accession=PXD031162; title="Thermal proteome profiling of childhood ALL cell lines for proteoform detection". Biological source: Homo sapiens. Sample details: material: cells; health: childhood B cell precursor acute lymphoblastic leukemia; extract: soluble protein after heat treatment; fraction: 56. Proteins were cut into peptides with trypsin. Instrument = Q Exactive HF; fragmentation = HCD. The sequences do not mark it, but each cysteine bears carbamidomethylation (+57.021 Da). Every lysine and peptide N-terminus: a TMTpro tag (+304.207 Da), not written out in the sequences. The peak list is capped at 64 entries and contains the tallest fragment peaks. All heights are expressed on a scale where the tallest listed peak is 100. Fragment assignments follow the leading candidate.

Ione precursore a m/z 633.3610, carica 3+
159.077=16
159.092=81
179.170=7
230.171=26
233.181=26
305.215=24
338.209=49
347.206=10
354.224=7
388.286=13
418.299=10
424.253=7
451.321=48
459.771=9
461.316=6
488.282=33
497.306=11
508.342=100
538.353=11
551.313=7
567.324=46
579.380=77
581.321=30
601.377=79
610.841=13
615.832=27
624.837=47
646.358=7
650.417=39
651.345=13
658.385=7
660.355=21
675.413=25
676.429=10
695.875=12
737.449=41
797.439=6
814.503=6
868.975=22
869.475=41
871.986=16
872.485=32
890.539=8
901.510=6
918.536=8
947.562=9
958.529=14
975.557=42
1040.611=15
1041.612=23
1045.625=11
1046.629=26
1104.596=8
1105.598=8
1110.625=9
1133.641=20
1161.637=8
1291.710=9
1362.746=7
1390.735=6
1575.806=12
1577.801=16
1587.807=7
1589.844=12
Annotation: y1+ +K (451.321), y2+ +G (508.342), y3+ +A (579.380), y4+ +A (650.417), y5+ +S (737.449), b1+ +R (461.316), b3+ +VD (675.413), b3++ (338.209), b5++ +AT (424.253), b6+ +A (918.536), b6++ (459.771), b7+ +G (975.557), b7++ (488.282), b8+ +W (1161.637), b8++ (581.321), b9++ +S (624.837), b10++ +A (660.355), b11+ +A (1390.735), b11++ (695.875), b3-NH3+ (658.385), b6-NH3+ (901.510), b7-NH3+ (958.529), b9-H2O++ (615.832), b10-H2O++ (651.345), a6+ (890.539), a7+ (947.562), a8+ (1133.641), a11+ (1362.746), int. SA (159.077), immonium W (159.092), whole tag (305.215)
Proposed sequence: RVDATAGWSAAGK
Estimated probability: 90%
Alternative assignments: nothing close
Matched intensity: 60%
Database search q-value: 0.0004
Protein: Cleavage and polyadenylation specificity factor subunit 1 (CPSF1, Q10570)
Position in protein: 423-435
Taxon: Homo sapiens
Observed mass: 1897.061 Da
Order not shown by the fragments: V2-D3, A4-T5